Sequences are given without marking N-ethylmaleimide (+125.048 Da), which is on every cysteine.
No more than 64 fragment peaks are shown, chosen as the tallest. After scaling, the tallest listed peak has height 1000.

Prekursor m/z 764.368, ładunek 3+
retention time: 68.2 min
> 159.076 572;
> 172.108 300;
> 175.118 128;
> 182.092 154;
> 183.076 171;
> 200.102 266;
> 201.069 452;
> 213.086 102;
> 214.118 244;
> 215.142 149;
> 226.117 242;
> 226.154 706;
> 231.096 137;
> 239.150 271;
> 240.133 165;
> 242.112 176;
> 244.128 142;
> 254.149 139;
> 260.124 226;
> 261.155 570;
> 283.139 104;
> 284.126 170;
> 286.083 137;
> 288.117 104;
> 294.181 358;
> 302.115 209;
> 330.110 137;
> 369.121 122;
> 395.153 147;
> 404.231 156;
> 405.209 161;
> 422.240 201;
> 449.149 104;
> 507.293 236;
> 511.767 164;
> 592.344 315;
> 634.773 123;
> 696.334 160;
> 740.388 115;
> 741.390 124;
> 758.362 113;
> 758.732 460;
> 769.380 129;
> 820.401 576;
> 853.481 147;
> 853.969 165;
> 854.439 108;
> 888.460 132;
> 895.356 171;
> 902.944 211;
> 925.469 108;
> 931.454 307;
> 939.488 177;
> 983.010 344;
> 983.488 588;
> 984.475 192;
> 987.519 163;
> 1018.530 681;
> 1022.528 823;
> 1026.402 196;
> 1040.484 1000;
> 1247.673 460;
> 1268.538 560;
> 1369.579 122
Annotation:
1022.53 → y(9)
261.16 → y(2)
1247.67 → y(11)
931.45 → y(16)++
172.11 → a(2)
200.10 → b(2)
507.29 → y(4)
902.94 → y(15)++
1026.40 → b(9)-H2O
183.08 → b(2)-NH3
895.36 → b(8)-H2O
284.13 → b(3)-NH3
511.77 → y(9)++
182.09 → b(2)-H2O
244.13 → y(2)-NH3
254.15 → y(4)++
769.38 → y(6)
740.39 → y(13)++
758.36 → p-H2O+++
925.47 → y(8)
288.12 → int. TEG
283.14 → b(3)-H2O
What it could be: {"QATEGPCTMPKPGVFDFVNK": "99%"}
Monoisotopic mass: 2290.0762 Da; Matched intensity: 31%; Backbone bonds with an ion: 10 of 19; Taxon: Rattus norvegicus

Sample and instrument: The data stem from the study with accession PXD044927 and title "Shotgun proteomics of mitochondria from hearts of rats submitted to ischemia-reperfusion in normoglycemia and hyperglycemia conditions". The sample was sourced from Rattus norvegicus. Sample conditions: material: cardiac mitochondria; treatment: ex vivo ischemia-reperfusion; medium: hyperglycemic Krebs-Henseleit buffer. Proteolysis was carried out with trypsin. Mass spectrometer used: Q Exactive HF.